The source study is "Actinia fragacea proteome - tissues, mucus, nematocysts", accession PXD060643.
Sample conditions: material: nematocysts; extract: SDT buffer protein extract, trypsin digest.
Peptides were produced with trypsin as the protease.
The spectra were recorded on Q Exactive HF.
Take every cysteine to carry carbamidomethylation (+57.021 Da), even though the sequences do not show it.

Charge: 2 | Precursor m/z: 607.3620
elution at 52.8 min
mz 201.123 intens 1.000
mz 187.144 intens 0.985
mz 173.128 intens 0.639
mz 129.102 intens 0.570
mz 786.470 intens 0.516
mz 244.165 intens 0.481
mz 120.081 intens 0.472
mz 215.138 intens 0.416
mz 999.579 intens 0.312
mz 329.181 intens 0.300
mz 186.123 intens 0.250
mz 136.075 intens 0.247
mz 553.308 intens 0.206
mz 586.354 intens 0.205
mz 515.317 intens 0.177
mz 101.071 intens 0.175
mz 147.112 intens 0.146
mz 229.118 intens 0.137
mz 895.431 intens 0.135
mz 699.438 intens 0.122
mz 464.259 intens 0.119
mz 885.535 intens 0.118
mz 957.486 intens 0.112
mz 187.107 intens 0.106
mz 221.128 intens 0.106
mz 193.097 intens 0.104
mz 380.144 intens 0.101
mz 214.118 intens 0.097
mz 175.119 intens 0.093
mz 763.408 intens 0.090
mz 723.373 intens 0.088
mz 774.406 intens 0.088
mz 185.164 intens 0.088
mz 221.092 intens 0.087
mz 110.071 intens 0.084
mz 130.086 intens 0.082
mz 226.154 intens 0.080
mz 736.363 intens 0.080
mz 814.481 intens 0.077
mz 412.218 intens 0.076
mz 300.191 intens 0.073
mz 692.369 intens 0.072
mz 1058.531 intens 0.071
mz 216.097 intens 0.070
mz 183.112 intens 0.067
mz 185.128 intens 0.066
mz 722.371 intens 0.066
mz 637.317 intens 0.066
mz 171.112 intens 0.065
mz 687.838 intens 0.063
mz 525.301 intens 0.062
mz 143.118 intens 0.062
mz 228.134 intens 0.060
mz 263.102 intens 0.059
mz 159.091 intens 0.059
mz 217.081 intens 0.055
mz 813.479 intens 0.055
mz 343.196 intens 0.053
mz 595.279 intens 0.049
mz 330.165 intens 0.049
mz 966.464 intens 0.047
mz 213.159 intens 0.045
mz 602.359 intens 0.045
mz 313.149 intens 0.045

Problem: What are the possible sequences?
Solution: TLNVSIATGLPK
Probability correct: 0.99
Other candidates: none found

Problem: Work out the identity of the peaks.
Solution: 147.112 = y1, 244.165 = y2, 515.317 = y5, 586.354 = y6, 699.438 = y7, 786.470 = y8, 885.535 = y9, 999.579 = y10, 215.138 = b2, 329.181 = b3, 129.102 = y1-H2O, 130.086 = y1-NH3, 226.154 = y2-H2O, 187.144 = a2, 300.191 = int(VSI), 343.196 = int(IATG)

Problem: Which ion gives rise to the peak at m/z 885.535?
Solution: The identity of the m/z 885.535 peak is y9: the last 9 residues (VSIATGLPK), charge 1+.